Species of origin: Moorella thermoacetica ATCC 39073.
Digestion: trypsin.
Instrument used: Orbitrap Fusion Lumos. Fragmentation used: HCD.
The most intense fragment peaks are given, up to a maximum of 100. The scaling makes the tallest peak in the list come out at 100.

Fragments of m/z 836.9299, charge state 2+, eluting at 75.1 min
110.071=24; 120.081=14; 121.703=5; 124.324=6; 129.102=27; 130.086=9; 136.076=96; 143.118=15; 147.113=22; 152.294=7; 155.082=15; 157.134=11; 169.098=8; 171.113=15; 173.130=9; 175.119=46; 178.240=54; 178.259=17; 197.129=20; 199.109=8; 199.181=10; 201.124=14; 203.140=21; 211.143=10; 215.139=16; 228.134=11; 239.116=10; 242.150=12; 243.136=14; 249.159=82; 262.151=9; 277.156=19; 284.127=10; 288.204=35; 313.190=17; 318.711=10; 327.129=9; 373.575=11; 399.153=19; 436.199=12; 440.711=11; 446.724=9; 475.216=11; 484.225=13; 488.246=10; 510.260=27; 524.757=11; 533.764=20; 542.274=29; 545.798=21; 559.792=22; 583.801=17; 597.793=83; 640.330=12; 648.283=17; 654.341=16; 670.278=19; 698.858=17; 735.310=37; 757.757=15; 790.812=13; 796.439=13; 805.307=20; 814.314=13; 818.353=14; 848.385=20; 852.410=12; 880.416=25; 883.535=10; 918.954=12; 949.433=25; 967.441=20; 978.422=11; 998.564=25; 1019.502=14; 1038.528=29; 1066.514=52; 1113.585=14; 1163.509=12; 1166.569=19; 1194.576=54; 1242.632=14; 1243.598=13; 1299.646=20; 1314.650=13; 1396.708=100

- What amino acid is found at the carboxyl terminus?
  Residue: alanine (A).

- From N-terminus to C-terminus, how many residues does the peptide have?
  Residue count: 15.

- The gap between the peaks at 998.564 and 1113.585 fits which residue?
  The step is 115.021; aspartate (D) has residue mass 115.027 and matches it.

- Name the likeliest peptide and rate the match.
  YLPGEDDRPISVQLA
ID confidence: almost certain

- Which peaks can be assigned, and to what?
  {"y13+": 1396.708, "Y immonium": 136.076, "a2+": 249.159, "y9+": 998.564, "y2+": 203.140, "y12+": 1299.646, "b2+": 277.156, "int. PGED": 399.153, "int. PGEDDR": 670.278, "y13++": 698.858, "y3-H2O+": 313.190, "y11+": 1242.632, "y10+": 1113.585, "b11+": 1243.598, "y8+": 883.535, "int. PGE": 284.127}